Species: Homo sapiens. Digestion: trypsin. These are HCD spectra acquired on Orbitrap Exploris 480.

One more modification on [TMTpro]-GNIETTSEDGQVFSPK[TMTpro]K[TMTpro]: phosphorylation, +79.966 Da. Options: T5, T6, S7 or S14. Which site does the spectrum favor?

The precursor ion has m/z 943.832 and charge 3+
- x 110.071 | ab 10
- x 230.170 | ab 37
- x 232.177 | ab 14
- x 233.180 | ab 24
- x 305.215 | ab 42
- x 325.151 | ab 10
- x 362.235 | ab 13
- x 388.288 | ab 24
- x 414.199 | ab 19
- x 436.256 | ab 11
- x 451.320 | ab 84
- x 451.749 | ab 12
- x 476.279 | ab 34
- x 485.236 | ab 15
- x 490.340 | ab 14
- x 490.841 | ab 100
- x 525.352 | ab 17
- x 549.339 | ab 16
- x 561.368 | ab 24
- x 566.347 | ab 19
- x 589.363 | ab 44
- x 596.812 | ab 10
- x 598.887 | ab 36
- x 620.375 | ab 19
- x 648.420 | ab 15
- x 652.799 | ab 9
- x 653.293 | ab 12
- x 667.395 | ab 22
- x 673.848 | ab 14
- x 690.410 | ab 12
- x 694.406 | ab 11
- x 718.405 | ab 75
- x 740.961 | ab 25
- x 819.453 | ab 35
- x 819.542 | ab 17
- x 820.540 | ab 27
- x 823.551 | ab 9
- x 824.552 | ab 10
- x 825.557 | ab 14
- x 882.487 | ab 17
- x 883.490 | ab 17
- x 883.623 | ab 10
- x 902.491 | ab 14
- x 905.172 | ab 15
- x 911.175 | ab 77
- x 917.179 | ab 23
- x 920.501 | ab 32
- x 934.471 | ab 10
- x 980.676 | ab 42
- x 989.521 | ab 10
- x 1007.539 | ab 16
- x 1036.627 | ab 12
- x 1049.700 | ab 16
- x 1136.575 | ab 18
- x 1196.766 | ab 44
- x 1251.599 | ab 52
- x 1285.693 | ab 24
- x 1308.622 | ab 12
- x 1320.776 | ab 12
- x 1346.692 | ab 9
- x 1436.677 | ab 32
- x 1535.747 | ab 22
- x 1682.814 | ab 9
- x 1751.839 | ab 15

For b_9 at 1251.599, b_11 at 1436.677 and b_12 at 1535.747, S14 gives a match and placement on S7 gives none. With the modification on S14 there is a fit to b_6 at 920.501, b_9 at 1251.599 and b_11 at 1436.677; with it on T6 there is not. Agreement with b_5 at 819.453, b_6 at 920.501 and b_9 at 1251.599 is found for S14 but not for T5. The site of modification is S14; the peptide is [TMTpro]-GNIETTSEDGQVFS[Phospho]PK[TMTpro]K[TMTpro].

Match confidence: very high
Matched peaks: {"490.841": "y_3^2+", "451.320": "y_1", "911.175": "p-H3PO4^3+", "718.405": "b_4", "1251.599": "b_9", "1196.766": "y_5-H3PO4", "589.363": "b_3", "980.676": "y_3", "305.215": "whole tag", "598.887": "y_5-H3PO4^2+", "819.453": "b_5", "476.279": "b_2", "920.501": "b_6", "1436.677": "b_11", "740.961": "y_8-H3PO4^2+", "561.368": "a_3", "1535.747": "b_12", "1136.575": "b_8", "525.352": "y_4-H3PO4^2+", "1007.539": "b_7", "1049.700": "y_4-H3PO4", "1751.839": "b_14-H3PO4", "648.420": "y_6-H3PO4^2+", "902.491": "b_6-H2O", "362.235": "b_1", "690.410": "a_4", "1308.622": "b_10", "989.521": "b_7-H2O", "883.623": "y_2", "1682.814": "b_13"}